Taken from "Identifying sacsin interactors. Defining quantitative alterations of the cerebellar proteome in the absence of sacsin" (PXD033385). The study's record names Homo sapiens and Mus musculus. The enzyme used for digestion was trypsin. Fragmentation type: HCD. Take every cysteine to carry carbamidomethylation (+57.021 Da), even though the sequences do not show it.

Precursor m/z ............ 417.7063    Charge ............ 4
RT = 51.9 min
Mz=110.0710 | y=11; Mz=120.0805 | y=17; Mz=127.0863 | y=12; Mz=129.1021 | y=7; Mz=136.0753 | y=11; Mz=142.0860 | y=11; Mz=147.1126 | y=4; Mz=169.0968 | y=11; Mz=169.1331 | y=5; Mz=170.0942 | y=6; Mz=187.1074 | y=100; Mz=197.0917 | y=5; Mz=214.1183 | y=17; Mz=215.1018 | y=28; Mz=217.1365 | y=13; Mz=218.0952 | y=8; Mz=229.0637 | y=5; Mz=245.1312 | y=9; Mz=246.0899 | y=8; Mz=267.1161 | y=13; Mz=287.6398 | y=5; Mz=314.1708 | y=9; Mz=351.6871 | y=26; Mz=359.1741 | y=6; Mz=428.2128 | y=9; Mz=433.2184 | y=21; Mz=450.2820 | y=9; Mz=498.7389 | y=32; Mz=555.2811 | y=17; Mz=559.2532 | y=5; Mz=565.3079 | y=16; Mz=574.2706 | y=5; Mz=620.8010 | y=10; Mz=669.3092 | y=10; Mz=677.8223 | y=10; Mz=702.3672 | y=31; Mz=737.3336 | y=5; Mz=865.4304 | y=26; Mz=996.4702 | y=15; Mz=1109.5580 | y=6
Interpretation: DVVNMLMYHDRFK
Est. probability: 0.99
Also possible: none close
PTMs: none | Molecular formula: C74H114N20O20S2 | Monoisotopic mass: 1666.7960 Da | Mass error: +0.1 ppm | Intensity explained: 86% | Backbone bonds with an ion: 10 of 12 | Protein: Glycogen phosphorylase, brain form (Pygb, Q8CI94) | Measured neutral mass: 1666.796 Da | Stretches of unproven order: D1-V2, R11-F12
Ions assigned:
H immonium: 110.0710
F immonium: 120.0805
y1-H2O: 129.1021
Y immonium: 136.0753
y1: 147.1126
a2: 187.1074
b2-H2O: 197.0917
internal-VN: 214.1183
b2: 215.1018
internal-ML-CO: 217.1365
internal-NM-CO: 218.0952
internal-ML: 245.1312
internal-NM: 246.0899
b3: 314.1708
y5++: 351.6871
internal-NML: 359.1741
b4: 428.2128
y6++: 433.2184
y3: 450.2820
y7++: 498.7389
y8++: 555.2811
b5: 559.2532
y4: 565.3079
y9++: 620.8010
y10-NH3++: 669.3092
y10++: 677.8223
y5: 702.3672
y6: 865.4304
y7: 996.4702
y8: 1109.5580